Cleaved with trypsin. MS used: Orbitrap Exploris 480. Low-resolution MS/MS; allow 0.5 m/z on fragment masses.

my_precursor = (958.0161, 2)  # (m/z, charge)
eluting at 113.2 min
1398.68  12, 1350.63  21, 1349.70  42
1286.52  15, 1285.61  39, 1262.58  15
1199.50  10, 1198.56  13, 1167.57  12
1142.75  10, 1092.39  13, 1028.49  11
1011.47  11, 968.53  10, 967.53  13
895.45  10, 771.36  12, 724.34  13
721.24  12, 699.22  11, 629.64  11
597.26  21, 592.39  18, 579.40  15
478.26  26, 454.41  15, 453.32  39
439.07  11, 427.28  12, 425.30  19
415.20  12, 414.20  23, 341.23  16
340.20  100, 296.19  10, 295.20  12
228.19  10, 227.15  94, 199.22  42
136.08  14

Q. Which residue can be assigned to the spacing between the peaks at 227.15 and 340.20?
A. The spacing of 113.05 matches leucine or isoleucine (L/I), whose residue mass is 113.08.

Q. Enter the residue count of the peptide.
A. It contains 17 residues.

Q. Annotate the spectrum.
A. {"478.26": "y4", "592.39": "y5 +N", "721.24": "y6 +E", "1092.39": "y9 +QEN", "1262.58": "y11 +GL", "1349.70": "y12 +S", "227.15": "b2 +LL", "340.20": "b3 +L", "453.32": "b4 +L", "199.22": "a2", "425.30": "a4", "454.41": "b4 M+1", "1350.63": "y12 M+1"}

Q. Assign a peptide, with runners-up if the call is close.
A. LLLLISGLQENENPSM[+15.9949]K, 0.99

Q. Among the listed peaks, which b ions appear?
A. b2, b3 and b4.

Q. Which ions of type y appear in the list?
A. y4, y5, y6, y9, y11 and y12.

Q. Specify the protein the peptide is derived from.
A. Uncharacterized protein (A0A3Q7G6S6), residues 205 to 221.

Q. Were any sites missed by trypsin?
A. Count: 0.